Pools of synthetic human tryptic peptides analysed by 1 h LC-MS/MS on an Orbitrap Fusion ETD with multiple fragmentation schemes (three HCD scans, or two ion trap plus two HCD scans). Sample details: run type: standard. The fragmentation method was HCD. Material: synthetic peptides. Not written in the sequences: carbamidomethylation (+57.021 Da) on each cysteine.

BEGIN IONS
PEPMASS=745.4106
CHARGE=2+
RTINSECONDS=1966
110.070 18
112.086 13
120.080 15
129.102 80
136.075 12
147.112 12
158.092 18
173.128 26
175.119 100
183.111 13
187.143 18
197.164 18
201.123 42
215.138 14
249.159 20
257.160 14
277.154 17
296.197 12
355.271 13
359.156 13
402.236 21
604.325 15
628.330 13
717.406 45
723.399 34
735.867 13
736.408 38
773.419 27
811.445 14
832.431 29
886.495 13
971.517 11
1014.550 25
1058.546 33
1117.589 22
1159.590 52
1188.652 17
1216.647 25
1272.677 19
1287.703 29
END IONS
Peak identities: 175.119 = y(1) | 1159.590 = y(10)-NH3 | 717.406 = y(6) | 201.123 = b(2) | 736.408 = precursor-H2O^2 | 1058.546 = y(9)-NH3 | 832.431 = y(7) | 773.419 = b(7) | 173.128 = a(2) | 1014.550 = b(9) | 1216.647 = b(11) | 1272.677 = y(11)-NH3 | 187.143 = internal TI-CO | 158.092 = y(1)-NH3 | 604.325 = y(5) | 215.138 = internal TI | 257.160 = y(2)-NH3 | 112.086 = immonium R-NH3 | 183.111 = b(2)-H2O | 886.495 = b(8) | 296.197 = b(3)-H2O | 971.517 = y(8)-NH3
Matches:
- VTITSRDIQMAVR	very high
Elemental formula: C62H112N20O20S
Precursor error: -1.1 ppm
Explained intensity: 61%
Neutral mass: 1488.807 Da
Order taken from the database: V1-T2, I3-R6, M10-A11